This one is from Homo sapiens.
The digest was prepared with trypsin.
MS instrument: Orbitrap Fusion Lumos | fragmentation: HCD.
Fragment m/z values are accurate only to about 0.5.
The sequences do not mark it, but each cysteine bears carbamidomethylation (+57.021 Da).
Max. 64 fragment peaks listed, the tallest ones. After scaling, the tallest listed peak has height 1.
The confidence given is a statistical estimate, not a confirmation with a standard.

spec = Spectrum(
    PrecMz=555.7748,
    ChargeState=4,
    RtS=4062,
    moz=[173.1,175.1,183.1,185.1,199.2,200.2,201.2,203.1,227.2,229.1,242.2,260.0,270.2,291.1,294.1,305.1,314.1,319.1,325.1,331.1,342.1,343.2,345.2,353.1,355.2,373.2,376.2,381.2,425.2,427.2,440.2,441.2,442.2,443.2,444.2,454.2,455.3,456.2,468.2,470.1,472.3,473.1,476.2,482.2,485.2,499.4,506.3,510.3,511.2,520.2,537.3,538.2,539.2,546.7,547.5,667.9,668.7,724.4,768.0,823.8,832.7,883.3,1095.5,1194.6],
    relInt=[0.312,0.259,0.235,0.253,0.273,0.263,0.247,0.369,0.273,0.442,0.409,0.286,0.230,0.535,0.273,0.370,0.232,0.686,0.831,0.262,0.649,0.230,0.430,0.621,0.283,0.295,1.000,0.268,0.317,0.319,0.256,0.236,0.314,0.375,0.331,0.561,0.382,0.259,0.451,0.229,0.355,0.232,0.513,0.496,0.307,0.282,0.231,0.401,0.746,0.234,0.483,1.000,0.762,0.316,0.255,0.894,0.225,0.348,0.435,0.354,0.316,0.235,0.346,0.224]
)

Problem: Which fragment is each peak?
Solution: 294.1 [y2 +FK]; 454.2 [y3 +C]; 667.9 [y10^2+]; 724.4 [y11^2+ +L]; 768.0 [y12^2+ +S]; 832.7 [y13^2+ +E]; 331.1 [b4]; 472.3 [b10^2+]

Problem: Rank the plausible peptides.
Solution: GAAMIIESLGLCYHLHCFK [0.99]

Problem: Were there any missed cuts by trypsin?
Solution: None were missed.

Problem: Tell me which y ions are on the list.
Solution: y2, y3, y10, y11, y12 and y13.

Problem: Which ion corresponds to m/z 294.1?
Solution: m/z 294.1: y2, the last 2 residues (FK), charge 1+.